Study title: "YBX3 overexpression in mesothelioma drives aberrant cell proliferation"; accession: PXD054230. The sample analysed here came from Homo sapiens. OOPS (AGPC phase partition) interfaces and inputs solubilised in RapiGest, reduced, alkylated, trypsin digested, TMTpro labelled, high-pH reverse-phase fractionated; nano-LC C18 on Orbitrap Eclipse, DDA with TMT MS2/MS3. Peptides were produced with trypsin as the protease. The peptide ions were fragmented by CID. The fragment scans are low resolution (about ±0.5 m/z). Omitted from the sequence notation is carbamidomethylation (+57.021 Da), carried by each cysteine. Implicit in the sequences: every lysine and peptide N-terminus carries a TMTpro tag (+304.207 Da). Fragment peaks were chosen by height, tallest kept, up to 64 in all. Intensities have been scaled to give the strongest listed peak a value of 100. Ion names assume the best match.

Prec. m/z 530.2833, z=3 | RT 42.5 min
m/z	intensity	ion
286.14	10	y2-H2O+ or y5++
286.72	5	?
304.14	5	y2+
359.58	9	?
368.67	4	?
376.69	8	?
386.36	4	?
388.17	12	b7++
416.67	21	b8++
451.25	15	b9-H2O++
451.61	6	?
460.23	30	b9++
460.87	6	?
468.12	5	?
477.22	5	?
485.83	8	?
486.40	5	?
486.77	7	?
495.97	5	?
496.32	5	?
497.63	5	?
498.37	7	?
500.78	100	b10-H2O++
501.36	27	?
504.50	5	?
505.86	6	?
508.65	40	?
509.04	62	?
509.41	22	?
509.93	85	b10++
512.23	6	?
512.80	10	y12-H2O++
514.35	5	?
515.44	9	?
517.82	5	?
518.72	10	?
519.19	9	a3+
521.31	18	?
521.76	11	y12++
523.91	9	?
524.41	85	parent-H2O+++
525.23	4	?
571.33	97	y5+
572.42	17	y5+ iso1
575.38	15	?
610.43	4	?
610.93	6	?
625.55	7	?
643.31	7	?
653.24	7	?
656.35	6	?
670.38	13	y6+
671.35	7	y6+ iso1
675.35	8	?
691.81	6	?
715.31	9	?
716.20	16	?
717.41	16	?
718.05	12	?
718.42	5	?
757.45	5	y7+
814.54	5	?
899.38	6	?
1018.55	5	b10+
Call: QGGGGGGGSVPGIER (firm)
Modified residues: only the fixed ones
Theoretical neutral mass: 1587.8290 Da
Share of listed intensity explained: 54%
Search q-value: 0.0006
From protein: Heterogeneous nuclear ribonucleoprotein M (HNRNPM, P52272)
Residues: 389-403
Observed mass: 1587.828 Da